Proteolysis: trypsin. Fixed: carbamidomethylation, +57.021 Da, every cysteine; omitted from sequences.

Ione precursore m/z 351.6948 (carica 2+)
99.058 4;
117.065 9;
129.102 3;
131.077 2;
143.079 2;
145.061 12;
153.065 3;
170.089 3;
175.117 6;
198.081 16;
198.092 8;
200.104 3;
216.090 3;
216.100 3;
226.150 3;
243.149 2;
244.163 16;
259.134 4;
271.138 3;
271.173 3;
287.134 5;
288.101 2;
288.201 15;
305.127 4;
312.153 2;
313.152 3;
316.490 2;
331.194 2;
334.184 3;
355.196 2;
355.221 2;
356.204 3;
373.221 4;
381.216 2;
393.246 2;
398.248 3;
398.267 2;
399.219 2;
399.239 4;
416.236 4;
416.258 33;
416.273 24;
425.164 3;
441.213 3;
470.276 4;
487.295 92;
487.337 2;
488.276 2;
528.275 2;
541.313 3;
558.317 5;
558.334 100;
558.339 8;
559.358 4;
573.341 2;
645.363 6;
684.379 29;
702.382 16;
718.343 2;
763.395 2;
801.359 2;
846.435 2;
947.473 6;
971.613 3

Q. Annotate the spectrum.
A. 175.117 y1, 288.201 y2, 416.258 y3, 487.295 y4, 558.334 y5, 645.363 y6, 145.061 b2, 216.100 b3, 287.134 b4, 528.275 b6, 271.173 y2-17, 398.248 y3-18, 399.239 y3-17, 470.276 y4-17, 541.313 y5-17, 117.065 a2, 702.382 prec, 200.104 internal AQ, 271.138 internal AAQ

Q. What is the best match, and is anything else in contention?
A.
  GSAAQIR 99%

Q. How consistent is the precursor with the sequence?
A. Theoretical m/z = 351.6983, thus error = -9.9 ppm.